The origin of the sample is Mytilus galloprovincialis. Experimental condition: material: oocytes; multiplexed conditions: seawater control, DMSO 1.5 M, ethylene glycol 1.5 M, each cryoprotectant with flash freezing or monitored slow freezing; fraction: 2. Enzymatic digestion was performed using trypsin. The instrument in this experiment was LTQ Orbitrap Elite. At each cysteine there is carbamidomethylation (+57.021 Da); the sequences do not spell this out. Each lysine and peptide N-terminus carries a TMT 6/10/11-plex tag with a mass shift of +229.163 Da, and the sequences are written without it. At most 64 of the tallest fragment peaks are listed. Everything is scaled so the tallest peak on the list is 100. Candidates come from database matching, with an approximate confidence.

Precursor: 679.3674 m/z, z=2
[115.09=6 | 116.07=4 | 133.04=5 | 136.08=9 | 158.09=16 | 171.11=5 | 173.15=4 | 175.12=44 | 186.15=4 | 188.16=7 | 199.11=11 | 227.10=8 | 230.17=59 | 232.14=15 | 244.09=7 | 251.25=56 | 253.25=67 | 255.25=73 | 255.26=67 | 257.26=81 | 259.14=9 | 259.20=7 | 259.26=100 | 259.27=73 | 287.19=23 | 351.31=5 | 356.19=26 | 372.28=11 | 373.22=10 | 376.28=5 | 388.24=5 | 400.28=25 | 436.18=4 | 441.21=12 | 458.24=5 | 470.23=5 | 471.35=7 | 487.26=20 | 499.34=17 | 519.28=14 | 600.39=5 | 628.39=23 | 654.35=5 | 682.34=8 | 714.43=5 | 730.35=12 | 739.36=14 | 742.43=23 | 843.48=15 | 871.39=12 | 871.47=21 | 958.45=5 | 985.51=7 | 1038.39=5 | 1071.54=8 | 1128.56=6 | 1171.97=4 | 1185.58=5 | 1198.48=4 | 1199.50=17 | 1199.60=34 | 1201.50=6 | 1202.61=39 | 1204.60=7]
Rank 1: GLVENENPTR (confidence 99%)
Elemental formula: C54[13C]4H97N16[15N]O20
Explained intensity: 33%
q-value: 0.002
Source protein: Vitellogenin (MGAL_10B083961, A0A8B6F3S5)
Species: Mytilus galloprovincialis
Observed mass: 1356.720 Da
Explained peaks:
175.12 → y1+ +R
373.22 → y3+ +PT
487.26 → y4+ +N
730.35 → y6+ +NE
958.45 → y8+ +VE
1071.54 → y9+ +L
287.19 → b1+ +G
400.28 → b2+ +L
499.34 → b3+ +V
628.39 → b4+ +E
742.43 → b5+ +N
871.47 → b6+ +E
985.51 → b7+ +N
158.09 → y1-NH3+
259.14 → y2-NH3+
356.19 → y3-NH3+
470.23 → y4-NH3+
259.20 → a1+
372.28 → a2+
471.35 → a3+
600.39 → a4+
714.43 → a5+
843.48 → a6+
230.17 → tag ion